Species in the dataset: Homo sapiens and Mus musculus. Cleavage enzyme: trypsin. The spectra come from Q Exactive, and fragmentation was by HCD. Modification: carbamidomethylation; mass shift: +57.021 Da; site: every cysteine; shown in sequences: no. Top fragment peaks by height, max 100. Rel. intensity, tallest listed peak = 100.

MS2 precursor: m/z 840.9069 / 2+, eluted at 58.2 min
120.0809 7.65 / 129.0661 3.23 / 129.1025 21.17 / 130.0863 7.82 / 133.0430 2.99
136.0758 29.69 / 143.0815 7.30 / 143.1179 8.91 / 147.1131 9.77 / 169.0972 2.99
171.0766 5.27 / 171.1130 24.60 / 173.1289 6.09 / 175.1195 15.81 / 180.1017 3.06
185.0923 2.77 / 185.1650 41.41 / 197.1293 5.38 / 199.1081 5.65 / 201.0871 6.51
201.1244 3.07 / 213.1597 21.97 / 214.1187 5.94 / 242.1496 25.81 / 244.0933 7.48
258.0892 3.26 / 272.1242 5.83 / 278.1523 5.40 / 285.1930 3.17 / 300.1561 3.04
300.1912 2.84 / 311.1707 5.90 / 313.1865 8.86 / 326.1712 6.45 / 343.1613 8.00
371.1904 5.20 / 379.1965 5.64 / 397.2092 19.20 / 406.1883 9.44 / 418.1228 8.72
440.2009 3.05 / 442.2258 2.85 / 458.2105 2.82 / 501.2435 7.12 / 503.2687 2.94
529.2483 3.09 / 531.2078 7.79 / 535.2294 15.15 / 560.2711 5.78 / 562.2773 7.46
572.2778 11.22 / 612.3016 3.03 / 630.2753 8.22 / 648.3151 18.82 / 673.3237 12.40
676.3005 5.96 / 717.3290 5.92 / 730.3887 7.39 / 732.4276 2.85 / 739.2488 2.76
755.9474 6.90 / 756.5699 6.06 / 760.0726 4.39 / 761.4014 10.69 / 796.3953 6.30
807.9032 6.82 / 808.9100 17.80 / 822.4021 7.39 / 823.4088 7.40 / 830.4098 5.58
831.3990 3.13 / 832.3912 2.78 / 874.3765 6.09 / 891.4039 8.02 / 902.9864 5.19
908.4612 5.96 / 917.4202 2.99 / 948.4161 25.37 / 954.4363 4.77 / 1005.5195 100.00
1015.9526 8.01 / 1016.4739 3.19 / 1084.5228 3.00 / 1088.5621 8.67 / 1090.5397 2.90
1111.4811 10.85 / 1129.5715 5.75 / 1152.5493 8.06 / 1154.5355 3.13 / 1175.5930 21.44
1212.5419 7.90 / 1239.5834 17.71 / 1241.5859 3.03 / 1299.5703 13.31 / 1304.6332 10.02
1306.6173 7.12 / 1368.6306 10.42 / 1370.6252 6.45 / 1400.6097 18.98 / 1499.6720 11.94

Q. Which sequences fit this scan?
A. VAAAESM(+15.99)PFLLECAR (secure)

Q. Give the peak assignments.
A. y8 at 1005.5195, b3 at 242.1496, b2 at 171.1130, y10-CH4SO at 1175.5930, y5 at 648.3151, p-CH4SO++ at 808.9100, y10 at 1239.5834, y1 at 175.1195, y4 at 535.2294, y6 at 761.4014, y11 at 1368.6306, y11-CH4SO at 1304.6332, y3 at 406.1883, a2 at 143.1179, b4 at 313.1865, y9-CH4SO at 1088.5621, y9 at 1152.5493, internal AAAE at 343.1613, immonium F at 120.0809, b7 at 676.3005, y7 at 908.4612, internal AAA at 214.1187, internal AAE at 272.1242, a4 at 285.1930, b7-CH4SO at 612.3016, immonium C(cam) at 133.0430, y8++ at 503.2687, b5 at 442.2258, p-NH3++ at 832.3912